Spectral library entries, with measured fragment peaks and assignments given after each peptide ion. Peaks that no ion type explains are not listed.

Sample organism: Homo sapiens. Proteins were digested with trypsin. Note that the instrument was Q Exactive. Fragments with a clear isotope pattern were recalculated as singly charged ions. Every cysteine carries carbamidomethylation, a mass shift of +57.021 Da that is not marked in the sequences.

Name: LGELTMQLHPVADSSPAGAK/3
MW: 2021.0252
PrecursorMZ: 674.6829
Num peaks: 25
102.056 144 imm(E)
110.072 98 imm(H)
143.118 44 a2
169.134 329 internal PV-28
171.113 323 b2
187.072 51 internal GE
197.129 174 internal PV
215.140 65 internal LT
268.166 60 internal PVA
300.156 416 b3
443.261 33 y5
560.280 154 y12-17^2
617.321 59 y7
680.856 71 y14-17^2
689.363 29 y14^2
754.880 197 y15^2
803.403 110 y9
852.934 57 y17-18^2
946.464 88 y19-17^2
999.515 623 y11
1136.568 68 y12
1609.796 999 y16
1722.886 430 y17
1851.936 385 y18
1908.963 772 y19
Certainty: 99%

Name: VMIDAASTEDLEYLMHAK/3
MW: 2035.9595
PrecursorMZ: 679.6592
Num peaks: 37
102.055 52 imm(E)
104.053 88 imm(M)
129.102 22 y1-18
136.075 64 imm(Y)
147.113 91 y1
159.076 70 internal AS
187.071 179 internal DA
189.087 22 internal ST
201.123 57 y2-17
203.121 999 a2
218.150 68 y2
229.118 165 internal ID
231.116 558 b2
258.108 146 internal DAA
300.154 273 internal IDA
345.138 57 internal DAAS
355.209 224 y3
360.158 45 internal MID
371.192 78 internal IDAA
433.153 26 internal STED
486.247 206 y4
599.335 147 y5
675.322 30 y11^2
762.396 340 y6
789.880 143 y14^2
838.879 30 y15-17^2
873.418 29 y7-18
891.439 302 y7
1004.530 91 y8
1119.545 287 y9
1230.572 33 y10-18
1248.584 126 y10
1349.632 211 y11
1436.674 519 y12
1507.697 122 y13
1693.770 317 y15
1806.851 234 y16
Certainty: 99%

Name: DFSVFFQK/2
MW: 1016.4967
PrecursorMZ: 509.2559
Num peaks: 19
120.081 247 imm(F)
129.102 11 y1-18
130.087 12 y1-17
147.112 57 y1
235.107 999 a2
247.143 10 internal VF
257.160 30 y2-18
258.144 52 y2-17
263.102 186 b2
275.170 97 y2
276.135 31 internal FQ
332.123 130 b3-18
334.175 66 internal FSV
350.134 60 b3
422.239 110 y3
552.274 12 y4-17
569.307 340 y4
668.372 112 y5
755.406 545 y6
Certainty: 99%